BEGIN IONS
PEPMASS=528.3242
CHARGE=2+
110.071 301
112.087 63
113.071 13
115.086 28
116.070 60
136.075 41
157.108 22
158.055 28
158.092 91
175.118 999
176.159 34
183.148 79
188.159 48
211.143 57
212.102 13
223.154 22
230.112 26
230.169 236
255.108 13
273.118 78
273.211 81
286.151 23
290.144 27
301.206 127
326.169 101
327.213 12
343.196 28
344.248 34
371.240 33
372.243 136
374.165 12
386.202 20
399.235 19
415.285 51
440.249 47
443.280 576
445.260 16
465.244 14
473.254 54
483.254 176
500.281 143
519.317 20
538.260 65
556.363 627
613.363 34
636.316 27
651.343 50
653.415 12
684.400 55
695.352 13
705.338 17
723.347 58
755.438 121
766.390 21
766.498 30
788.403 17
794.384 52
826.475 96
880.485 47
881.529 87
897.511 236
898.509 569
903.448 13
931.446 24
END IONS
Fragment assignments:
imm R-NH3 112.087
y1-H2O 157.108
y1-NH3 158.092
y1 175.118
int IP-CO 183.148
int IP 211.143
tag ion 230.169
y2-NH3 273.118
a1 273.211
y2 290.144
b1 301.206
int PLD 326.169
a2 344.248
b2 372.243
y3-NH3 386.202
a3 415.285
b3 443.280
y4-NH3 483.254
y4 500.281
p-H2O^2 519.317
b4 556.363
y5 613.363
b5 653.415
y6 684.400
y7 755.438
b6 766.498
b7 881.529
What it could be:
  [TMT6plex]-AAAIPLDR | 99%
Modified residues: a TMT 6/10/11-plex tag on the N-terminus | Chemical formula: C44[13C]4H83N12[15N]O13 | Error: +0.1 ppm | Share of listed intensity explained: 65% | Protein: VWFA domain-containing protein (NEMVEDRAFT_v1g207953, A7S7E3) | Location: 5116-5123 | Neutral mass: 1054.634 Da | Residues whose order the peaks leave open: none

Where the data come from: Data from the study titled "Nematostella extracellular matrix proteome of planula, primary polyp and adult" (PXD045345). Organism: Nematostella vectensis. Conditions of this sample: material: decellularized mesoglea (extracellular matrix). Protease used: trypsin. Data acquired on Q Exactive.